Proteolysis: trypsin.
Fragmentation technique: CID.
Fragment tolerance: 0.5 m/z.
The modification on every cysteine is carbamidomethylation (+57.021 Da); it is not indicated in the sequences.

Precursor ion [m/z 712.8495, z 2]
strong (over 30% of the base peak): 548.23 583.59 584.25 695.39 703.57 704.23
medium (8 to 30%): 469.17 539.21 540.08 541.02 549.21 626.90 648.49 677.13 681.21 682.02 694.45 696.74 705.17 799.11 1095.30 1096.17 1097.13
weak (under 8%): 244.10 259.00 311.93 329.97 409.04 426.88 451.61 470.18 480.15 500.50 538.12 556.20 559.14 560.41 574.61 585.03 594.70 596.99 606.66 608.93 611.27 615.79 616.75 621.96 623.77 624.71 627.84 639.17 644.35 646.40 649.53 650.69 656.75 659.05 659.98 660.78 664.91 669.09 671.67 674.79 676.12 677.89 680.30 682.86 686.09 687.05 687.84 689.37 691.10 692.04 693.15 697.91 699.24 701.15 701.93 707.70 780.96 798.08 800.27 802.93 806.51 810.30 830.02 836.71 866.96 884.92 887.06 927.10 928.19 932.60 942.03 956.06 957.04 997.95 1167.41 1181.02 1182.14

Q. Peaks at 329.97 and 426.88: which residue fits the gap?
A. Here the gap is 96.91, a match for proline (P) with its residue mass of 97.05.

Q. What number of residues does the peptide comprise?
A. 13 residues long.

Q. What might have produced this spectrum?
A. EEAPAEEEAPKPK
Assignment confidence: confident, 99%

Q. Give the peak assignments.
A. 244.10 = y2, 311.93 = b3-H2O, 329.97 = b3, 409.04 = b4-H2O, 426.88 = b4, 469.17 = y4, 539.21 = y10-H2O++, 540.08 = y5, 548.23 = y10++, 584.25 = y11++, 608.93 = b6-H2O, 626.90 = b6, 627.84 = b6 M+1, 648.49 = y12++, 669.09 = y6, 703.57 = precursor-H2O++, 798.08 = y7, 956.06 = b9, 957.04 = b9 M+1, 1095.30 = y10, 1096.17 = y10 M+1

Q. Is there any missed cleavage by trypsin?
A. No site was missed.

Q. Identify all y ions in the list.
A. y2, y4, y5, y6, y7, y10, y11 and y12.

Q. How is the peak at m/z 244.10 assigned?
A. The peak at m/z 244.10 comes from y2, that is, the last 2 residues (PK), charge 1+.

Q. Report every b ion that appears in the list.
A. b3, b4, b6 and b9.